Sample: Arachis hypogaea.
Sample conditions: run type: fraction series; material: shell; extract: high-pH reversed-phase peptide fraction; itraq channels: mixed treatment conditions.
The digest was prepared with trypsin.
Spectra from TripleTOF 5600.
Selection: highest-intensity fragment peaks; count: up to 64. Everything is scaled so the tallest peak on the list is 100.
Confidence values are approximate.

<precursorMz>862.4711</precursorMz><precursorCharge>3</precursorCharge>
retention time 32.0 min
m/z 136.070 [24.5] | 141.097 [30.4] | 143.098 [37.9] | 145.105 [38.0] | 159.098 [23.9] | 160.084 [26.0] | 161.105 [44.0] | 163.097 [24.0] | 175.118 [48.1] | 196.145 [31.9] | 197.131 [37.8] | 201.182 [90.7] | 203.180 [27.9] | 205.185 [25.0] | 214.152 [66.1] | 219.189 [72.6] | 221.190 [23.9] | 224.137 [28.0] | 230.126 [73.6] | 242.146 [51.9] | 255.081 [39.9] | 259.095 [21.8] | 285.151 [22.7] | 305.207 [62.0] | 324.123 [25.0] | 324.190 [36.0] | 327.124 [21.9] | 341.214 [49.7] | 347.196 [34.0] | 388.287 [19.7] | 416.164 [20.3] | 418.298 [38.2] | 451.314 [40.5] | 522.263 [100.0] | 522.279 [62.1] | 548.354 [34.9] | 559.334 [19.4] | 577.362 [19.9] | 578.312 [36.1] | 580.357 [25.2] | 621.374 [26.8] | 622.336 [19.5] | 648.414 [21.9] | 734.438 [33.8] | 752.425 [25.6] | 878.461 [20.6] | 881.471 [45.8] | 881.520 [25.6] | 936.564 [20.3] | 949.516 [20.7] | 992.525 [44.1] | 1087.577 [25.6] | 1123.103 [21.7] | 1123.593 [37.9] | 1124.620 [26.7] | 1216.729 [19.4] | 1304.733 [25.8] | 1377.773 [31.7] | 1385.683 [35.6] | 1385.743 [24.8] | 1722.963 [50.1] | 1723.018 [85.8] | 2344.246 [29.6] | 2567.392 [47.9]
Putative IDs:
1. QLVASGK[iTRAQ8plex]PDNFGGEFLVPSYR - 70%
Observed mass: 2584.391 Da
Peaks accounted for: 175.118 (y1), 214.152 (a2), 224.137 (b2-H2O), 242.146 (b2), 324.190 (b3-NH3), 341.214 (b3), 522.263 (y4), 577.362 (internal-SGK[iTRAQ8plex]), 881.471 (y7), 992.525 (y8-H2O), 1087.577 (y17²⁺), 1123.103 (y18²⁺), 1124.620 (b19²⁺), 1385.683 (y12), 2344.246 (y19)